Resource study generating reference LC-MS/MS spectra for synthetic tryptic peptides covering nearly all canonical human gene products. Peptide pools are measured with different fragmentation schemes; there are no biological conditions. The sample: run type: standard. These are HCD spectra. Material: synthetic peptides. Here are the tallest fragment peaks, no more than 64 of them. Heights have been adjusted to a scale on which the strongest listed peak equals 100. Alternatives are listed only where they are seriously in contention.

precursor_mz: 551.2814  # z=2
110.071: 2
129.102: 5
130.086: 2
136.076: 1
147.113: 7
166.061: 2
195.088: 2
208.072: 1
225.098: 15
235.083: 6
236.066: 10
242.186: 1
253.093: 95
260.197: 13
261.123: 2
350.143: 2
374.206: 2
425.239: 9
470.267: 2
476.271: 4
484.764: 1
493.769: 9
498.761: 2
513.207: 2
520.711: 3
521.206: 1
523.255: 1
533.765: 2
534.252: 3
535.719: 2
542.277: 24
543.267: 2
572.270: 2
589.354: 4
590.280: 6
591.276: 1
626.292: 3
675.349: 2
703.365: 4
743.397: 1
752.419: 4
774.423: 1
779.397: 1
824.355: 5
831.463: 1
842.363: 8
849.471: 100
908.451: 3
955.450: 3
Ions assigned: 849.471 -> y7+ | 253.093 -> b2+ | 542.277 -> precursor-H2O++ | 225.098 -> a2+ | 260.197 -> y2+ | 493.769 -> y8++ | 425.239 -> y7++ | 842.363 -> b7+ | 147.113 -> y1+ | 590.280 -> internal PYISE | 235.083 -> b2-H2O+ | 824.355 -> b7-H2O+ | 129.102 -> y1-H2O+ | 703.365 -> internal PYISEI | 752.419 -> y6+ | 476.271 -> y4+ | 589.354 -> y5+ | 955.450 -> b8+ | 626.292 -> b5+ | 130.086 -> y1-NH3+ | 374.206 -> internal PYI | 513.207 -> b4+ | 261.123 -> internal PY | 110.071 -> imm. H | 350.143 -> b3+ | 484.764 -> y8-H2O++ | 831.463 -> y7-H2O+ | 136.076 -> imm. Y | 242.186 -> y2-H2O+
Plausible peptides:
#1 DHPYISEIK (prob. 0.99)
Intensity explained: 88%; Measured neutral mass: 1100.548 Da